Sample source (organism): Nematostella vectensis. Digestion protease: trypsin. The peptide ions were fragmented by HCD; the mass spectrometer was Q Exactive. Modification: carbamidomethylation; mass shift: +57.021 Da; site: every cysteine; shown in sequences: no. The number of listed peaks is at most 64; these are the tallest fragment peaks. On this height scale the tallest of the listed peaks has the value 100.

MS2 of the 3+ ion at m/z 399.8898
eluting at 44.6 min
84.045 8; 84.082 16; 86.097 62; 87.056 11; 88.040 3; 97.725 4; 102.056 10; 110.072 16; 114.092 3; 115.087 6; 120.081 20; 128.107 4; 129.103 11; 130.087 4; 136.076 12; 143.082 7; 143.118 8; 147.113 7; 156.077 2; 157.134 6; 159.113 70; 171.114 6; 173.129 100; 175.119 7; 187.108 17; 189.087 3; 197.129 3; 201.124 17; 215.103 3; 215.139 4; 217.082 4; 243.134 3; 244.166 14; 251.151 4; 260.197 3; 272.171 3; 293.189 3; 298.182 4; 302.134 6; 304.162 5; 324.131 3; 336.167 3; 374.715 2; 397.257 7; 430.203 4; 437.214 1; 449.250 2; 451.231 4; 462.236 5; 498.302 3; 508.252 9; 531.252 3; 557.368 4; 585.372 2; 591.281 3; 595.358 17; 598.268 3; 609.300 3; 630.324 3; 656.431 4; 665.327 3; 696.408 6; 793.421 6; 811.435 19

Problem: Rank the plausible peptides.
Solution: SLSVDTPTHLK, confident

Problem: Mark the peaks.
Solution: 84.082 [immonium K-NH3] | 86.097 [immonium L/I] | 88.040 [immonium D] | 110.072 [immonium H] | 129.103 [y1-H2O] | 130.087 [y1-NH3] | 147.113 [y1] | 159.113 [internal SV-CO] | 173.129 [a2] | 187.108 [internal SV] | 189.087 [internal DT-CO] | 201.124 [b2] | 215.103 [internal VD] | 217.082 [internal DT] | 251.151 [internal HL] | 260.197 [y2] | 298.182 [y5++] | 302.134 [internal SVD] | 336.167 [internal PTH] | 397.257 [y3] | 437.214 [internal TPTH] | 449.250 [internal PTHL] | 498.302 [y4] | 595.358 [y5] | 696.408 [y6] | 793.421 [y7-H2O] | 811.435 [y7]

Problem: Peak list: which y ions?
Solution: y1, y2, y3, y4, y5, y6 and y7.

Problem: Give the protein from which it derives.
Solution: Angiotensin-converting enzyme (NEMVEDRAFT_v1g190941, A7SKY7), residues 865 to 875.